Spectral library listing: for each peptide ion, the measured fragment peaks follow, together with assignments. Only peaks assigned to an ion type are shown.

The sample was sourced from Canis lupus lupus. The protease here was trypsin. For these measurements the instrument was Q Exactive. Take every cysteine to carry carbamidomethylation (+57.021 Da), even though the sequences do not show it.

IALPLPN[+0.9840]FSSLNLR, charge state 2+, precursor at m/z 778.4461
120.081,366 <Imm-F>
157.133,750 <a2>
175.119,297 <y1>
183.149,2468 <internal-LP-CO>
185.128,3550 <b2>
201.123,116 <internal-SL>
211.144,1912 <internal-LP>
213.087,272 <internal-PN[+0.9840]>
282.181,534 <internal-ALP>
288.202,143 <y2>
298.212,1317 <b3>
324.228,581 <internal-LPL>
360.156,224 <internal-PN[+0.9840]F>
367.272,323 <a4>
395.265,1356 <b4>
402.246,119 <y3>
423.225,176 <internal-PLPN[+0.9840]>
480.352,205 <a5>
508.348,218 <b5>
515.770,300 <y9-H2O^2+>
524.774,10000 <y9^2+>
581.317,448 <y10^2+>
602.361,286 <y5>
629.843,367 <y11^2+>
686.384,364 <y12^2+>
689.392,886 <y6>
836.462,2908 <y7>
934.464,170 <y8-NH3>
951.485,2081 <y8>
1030.538,370 <y9-H2O>
1048.542,8203 <y9>
1144.599,512 <y10-NH3>
1161.624,518 <y10>
1241.655,136 <y11-NH3>
1258.678,4104 <y11>
1371.761,170 <y12>
How sure: 0.99